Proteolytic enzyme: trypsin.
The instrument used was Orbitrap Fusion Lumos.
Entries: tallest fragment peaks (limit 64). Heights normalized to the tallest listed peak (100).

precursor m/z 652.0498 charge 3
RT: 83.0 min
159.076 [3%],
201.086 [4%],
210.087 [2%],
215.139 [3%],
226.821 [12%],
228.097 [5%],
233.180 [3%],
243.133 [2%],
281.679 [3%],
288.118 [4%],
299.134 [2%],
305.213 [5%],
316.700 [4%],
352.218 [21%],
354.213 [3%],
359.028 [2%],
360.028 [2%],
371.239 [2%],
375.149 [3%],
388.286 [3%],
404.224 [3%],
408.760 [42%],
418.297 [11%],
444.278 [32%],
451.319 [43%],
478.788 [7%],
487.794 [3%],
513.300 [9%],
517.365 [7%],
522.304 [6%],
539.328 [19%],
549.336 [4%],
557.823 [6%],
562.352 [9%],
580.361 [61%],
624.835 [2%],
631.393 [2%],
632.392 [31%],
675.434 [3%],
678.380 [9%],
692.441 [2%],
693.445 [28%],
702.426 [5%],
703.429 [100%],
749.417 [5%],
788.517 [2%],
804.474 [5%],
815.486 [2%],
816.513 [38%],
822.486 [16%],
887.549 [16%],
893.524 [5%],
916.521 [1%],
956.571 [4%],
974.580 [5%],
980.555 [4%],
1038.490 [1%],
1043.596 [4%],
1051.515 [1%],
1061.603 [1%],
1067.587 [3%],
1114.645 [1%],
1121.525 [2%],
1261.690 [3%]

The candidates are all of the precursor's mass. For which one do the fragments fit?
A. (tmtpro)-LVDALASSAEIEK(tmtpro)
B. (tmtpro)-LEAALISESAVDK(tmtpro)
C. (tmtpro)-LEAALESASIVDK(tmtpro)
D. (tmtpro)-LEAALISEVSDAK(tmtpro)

Answer: A

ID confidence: 0.99
Interpreted peaks: 159.076 [AS internal]; 201.086 [AE internal]; 215.139 [EI-CO internal]; 243.133 [EI internal]; 281.679 [y2-H2O++]; 288.118 [SAE internal]; 305.213 [intact tag]; 375.149 [SSAE internal]; 418.297 [b1]; 451.319 [y1]; 517.365 [b2]; 562.352 [y2-H2O]; 580.361 [y2]; 632.392 [b3]; 675.434 [y3-H2O]; 693.445 [y3]; 703.429 [b4]; 788.517 [a5]; 804.474 [y4-H2O]; 816.513 [b5]; 822.486 [y4]; 887.549 [b6]; 893.524 [y5]; 956.571 [b7-H2O]; 974.580 [b7]; 980.555 [y6]; 1043.596 [b8-H2O]; 1061.603 [b8]; 1067.587 [y7]; 1114.645 [b9-H2O]; 1261.690 [b10]